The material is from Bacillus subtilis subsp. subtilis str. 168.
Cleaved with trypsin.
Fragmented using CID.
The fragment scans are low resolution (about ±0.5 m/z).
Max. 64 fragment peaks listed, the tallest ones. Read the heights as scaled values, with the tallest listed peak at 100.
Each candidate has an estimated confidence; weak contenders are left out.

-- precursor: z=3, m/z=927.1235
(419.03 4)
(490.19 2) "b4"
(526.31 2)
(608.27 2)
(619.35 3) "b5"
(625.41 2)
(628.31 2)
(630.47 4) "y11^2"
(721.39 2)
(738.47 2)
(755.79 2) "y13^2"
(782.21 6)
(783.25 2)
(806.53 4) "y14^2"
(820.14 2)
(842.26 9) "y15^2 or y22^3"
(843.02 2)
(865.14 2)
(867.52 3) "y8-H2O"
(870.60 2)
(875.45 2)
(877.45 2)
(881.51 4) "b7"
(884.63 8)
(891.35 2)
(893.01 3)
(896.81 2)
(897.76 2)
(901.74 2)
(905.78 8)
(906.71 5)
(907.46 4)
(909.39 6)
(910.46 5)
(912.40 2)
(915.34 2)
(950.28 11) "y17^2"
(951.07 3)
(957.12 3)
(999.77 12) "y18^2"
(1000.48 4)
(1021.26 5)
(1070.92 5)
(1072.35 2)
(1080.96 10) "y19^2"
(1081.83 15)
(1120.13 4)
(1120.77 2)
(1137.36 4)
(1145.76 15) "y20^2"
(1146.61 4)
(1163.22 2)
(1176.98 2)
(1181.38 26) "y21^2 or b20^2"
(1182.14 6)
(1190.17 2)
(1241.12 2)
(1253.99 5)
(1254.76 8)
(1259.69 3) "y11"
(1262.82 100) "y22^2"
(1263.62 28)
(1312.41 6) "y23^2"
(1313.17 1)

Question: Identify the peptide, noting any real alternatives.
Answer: [Carbamidomethyl]-VVYAEYVSEATNHPNYEKPIEAAK
Reliability: 90%
Also possible: nothing close

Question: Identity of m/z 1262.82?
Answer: The ion at m/z 1262.82 is y22^2, corresponding to the last 22 residues (YAEYVSEATNHPNYEKPIEAAK), charge 2+.

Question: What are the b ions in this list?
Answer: b4, b5 and b7.

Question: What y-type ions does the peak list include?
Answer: y11, y13, y14, y17, y18, y19, y20, y22 and y23.